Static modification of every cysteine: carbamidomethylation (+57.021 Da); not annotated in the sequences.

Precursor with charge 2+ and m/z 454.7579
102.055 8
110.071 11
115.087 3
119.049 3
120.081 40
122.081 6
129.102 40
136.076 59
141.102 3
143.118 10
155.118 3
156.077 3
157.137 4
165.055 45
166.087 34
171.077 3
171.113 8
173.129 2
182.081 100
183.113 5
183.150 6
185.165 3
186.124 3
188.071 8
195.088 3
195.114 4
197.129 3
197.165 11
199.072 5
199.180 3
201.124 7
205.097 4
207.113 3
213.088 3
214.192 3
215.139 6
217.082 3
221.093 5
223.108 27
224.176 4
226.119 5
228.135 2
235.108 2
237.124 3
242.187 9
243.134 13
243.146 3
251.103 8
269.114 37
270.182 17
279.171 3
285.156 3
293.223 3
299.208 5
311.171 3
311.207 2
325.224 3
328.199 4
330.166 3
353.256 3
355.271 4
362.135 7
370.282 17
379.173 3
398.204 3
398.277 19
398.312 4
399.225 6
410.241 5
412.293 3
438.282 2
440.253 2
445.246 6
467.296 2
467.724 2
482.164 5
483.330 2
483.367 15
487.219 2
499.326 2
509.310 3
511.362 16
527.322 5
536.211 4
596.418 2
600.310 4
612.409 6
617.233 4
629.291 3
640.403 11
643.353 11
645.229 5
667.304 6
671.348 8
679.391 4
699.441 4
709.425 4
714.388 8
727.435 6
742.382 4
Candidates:
  KLGVIESY	99%
Modifications: none
Theoretical neutral mass: 907.5015 Da
Precursor error: -0.3 ppm
Share of listed intensity explained: 41%
Bond coverage: 6 of 7
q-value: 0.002
Source protein: T-complex protein 1 subunit beta (cct-2, P47207)
Protein positions: 484-491
Protein's organism: Caenorhabditis elegans
Fragment annotation:
ion	m/z
y1	182.081
y2	269.114
b2	242.187
b3	299.208
b4	398.277
b5	511.362
b6	640.403
b7	727.435
y2-H2O	251.103
b2-H2O	224.176
b7-H2O	709.425
a2	214.192
a4	370.282
a5	483.367
a6	612.409
a7	699.441
internal LGV	270.182
internal IES	330.166
internal GVIE	399.225
immonium E	102.055
immonium Y	136.076

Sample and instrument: The sample was prepared from Caenorhabditis elegans. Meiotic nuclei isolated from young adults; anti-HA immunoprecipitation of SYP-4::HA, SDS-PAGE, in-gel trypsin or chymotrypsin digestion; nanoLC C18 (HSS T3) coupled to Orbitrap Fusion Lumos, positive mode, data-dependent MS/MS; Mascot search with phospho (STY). Experimental condition: strain: syp-4::ha(ie29); gfp::cosa-1(meIs8); genotype: HA-tagged SYP-4, GFP-tagged COSA-1; material: meiotic nuclei from germline; time: young adult (48 hours after L1); medium: peptone-enriched nematode growth medium with E. coli OP50; treatment: bait: anti-HA antibody (SYP-4::HA); extract: anti-HA immunoprecipitation, in-gel digestion. The digestion used chymotrypsin.